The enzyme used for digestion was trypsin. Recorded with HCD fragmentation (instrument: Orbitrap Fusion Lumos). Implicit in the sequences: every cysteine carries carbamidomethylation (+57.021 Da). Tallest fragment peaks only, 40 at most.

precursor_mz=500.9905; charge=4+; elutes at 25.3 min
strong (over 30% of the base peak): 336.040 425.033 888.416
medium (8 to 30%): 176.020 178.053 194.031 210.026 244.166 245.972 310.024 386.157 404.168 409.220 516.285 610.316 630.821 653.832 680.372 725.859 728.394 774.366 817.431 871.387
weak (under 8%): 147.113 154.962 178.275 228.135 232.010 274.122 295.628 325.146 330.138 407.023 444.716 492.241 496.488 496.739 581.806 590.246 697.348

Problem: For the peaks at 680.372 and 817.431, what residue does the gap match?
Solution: Gap of 137.059 observed, consistent with residue mass 137.059 for histidine (H).

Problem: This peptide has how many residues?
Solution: The peptide is 17 residues long.

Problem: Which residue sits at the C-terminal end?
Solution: Lysine, written K.

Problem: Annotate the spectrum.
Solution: y1+ 147.113 | y5+ 680.372 | y6+ 817.431 | y6++ 409.220 | y8++ 516.285 | y9++ 581.806 | y10++ 610.316 | y11++ 653.832 | y12++ 697.348 | y13++ 725.859 | b3+ 404.168 | b3-H2O+ 386.157 | b5-H2O+ 590.246 | b5-H2O++ 295.628 | parent-H2O++++ 496.488 | parent-NH3++++ 496.739

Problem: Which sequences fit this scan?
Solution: EHHFGSSGMTLHERFTK
ID confidence: confident, 99%

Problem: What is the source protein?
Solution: Thyroid hormone receptor-associated protein 3 (THRAP3, Q9Y2W1, Homo sapiens), residues 640 to 656; the same sequence is also encoded elsewhere (other genes: 1).

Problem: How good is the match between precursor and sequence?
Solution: The m/z should be 500.9903 in theory, so the error is +0.3 ppm.

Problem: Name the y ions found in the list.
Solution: y1, y5, y6, y8, y9, y10, y11, y12 and y13.

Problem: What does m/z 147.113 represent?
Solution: That peak, m/z 147.113, is y1+: the last residue (K), charge 1+.